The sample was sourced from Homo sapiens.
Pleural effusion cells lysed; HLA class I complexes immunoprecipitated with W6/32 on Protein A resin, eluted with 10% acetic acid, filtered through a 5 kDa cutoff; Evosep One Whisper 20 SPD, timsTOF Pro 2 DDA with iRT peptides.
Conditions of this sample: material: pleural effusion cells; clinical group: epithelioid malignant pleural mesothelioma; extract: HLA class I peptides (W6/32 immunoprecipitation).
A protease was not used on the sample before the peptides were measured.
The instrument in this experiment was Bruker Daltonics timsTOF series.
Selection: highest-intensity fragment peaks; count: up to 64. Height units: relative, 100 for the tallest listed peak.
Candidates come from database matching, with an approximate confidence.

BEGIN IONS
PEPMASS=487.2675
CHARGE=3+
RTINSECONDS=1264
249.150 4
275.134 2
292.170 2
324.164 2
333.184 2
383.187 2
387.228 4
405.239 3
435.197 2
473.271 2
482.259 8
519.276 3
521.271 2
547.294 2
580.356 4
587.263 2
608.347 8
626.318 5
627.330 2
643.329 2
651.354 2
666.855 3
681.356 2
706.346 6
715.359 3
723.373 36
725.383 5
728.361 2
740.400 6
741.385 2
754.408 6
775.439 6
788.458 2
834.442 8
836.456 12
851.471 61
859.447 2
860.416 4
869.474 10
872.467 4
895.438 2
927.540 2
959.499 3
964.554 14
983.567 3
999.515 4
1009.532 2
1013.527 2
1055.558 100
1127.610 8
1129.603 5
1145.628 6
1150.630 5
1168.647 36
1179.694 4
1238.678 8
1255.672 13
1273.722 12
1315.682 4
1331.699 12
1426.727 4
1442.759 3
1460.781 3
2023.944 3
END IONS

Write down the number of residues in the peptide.
Peptide length = 12 residues.

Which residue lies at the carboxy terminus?
W, tryptophan.

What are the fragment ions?
275.134 [b2-NH3+] | 292.170 [b2+] | 333.184 [y2+] | 383.187 [internal GPLD] | 387.228 [b3-H2O+] | 405.239 [b3+] | 519.276 [y9-H2O++] | 608.347 [internal PSRGPL] | 715.359 [y6+] | 1055.558 [y9+] | 1127.610 [b10+] | 1150.630 [y10-H2O+] | 1168.647 [y10+] | 1238.678 [b11-NH3+] | 1255.672 [b11+] | 1331.699 [y11+]

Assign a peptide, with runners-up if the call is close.
KYIPSRGPLDKW 0.99

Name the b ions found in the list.
b2, b3, b10 and b11.

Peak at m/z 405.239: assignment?
Identity of m/z 405.239: b3+ - the first 3 residues (KYI), charge 1+.

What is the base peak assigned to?
You are looking at y9+ at m/z 1055.558, which corresponds to the last 9 residues (PSRGPLDKW), charge 1+.